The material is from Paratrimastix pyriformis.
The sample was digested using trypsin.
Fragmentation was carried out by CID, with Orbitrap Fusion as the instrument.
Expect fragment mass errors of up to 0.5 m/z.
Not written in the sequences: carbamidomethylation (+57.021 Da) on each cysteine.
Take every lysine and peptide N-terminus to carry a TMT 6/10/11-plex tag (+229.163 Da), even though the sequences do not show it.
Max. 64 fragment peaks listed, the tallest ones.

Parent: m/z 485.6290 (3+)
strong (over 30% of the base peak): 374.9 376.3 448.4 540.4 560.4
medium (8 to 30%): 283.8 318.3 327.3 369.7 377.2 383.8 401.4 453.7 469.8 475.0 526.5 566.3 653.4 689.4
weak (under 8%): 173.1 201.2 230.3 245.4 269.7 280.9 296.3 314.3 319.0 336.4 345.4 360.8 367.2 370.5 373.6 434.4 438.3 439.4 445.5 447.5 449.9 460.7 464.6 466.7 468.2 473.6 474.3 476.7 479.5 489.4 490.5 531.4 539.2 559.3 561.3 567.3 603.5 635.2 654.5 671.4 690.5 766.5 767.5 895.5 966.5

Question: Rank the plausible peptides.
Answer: HAQSLEALK [very strong, 99%]

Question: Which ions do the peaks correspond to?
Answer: 245.4 -> y2++, 283.8 -> b3++, 318.3 -> b4-H2O++, 327.3 -> b4++, 336.4 -> y4-H2O++, 345.4 -> y4++, 367.2 -> b1, 374.9 -> b5-H2O++, 376.3 -> y1, 377.2 -> y1 isotope, 383.8 -> b5++, 438.3 -> b2, 448.4 -> b6++, 475.0 -> b7-H2O++, 540.4 -> b8++, 560.4 -> y3, 561.3 -> y3 isotope, 566.3 -> b3, 567.3 -> b3 isotope, 635.2 -> b4-H2O, 653.4 -> b4, 654.5 -> b4 isotope, 689.4 -> y4, 690.5 -> y4 isotope, 766.5 -> b5, 767.5 -> b5 isotope, 966.5 -> b7

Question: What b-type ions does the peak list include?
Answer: b1, b2, b3, b4, b5, b6, b7 and b8.